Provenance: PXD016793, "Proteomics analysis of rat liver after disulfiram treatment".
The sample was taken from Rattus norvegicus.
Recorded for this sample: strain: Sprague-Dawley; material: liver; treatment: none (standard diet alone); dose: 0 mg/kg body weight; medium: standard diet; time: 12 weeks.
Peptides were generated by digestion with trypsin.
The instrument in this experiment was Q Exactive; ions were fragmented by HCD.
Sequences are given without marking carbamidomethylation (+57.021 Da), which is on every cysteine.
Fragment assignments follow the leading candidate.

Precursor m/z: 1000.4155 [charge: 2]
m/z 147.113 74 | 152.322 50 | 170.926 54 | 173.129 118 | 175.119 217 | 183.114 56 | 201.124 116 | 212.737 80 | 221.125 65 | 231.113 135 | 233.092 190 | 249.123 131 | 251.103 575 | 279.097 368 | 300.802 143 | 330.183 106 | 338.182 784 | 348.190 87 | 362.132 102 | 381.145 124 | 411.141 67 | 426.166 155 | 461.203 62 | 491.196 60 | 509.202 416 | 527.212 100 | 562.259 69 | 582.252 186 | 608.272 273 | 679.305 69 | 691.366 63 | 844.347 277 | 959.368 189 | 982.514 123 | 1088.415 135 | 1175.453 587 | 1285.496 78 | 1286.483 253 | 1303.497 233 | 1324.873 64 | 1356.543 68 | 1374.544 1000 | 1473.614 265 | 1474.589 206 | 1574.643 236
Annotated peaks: 1374.544: y11, 338.182: y2, 1175.453: y9, 251.103: a2, 509.202: b4-H2O, 279.097: b2, 844.347: y6, 608.272: b5-H2O, 1473.614: y12, 1286.483: y10-NH3, 1574.643: y13, 1303.497: y10, 175.119: y1, 959.368: y7, 582.252: y4, 426.166: b3, 1088.415: y8, 231.113: int(FT-H2O), 249.123: int(FT), 173.129: int(TV-CO), 201.124: int(TV), 330.183: int(FTV-H2O), 527.212: b4, 348.190: int(FTV), 1285.496: y10-H2O, 679.305: b6-H2O, 1356.543: y11-H2O, 183.114: int(TV-H2O)
Best match: N[+0.9840]YFTVAQSEDFDEDYR
Reliability: 98%
Other contenders: none
Elemental formula: C88H118N20O34
Bonds covered: 12 of 15
Neutral mass: 1998.816 Da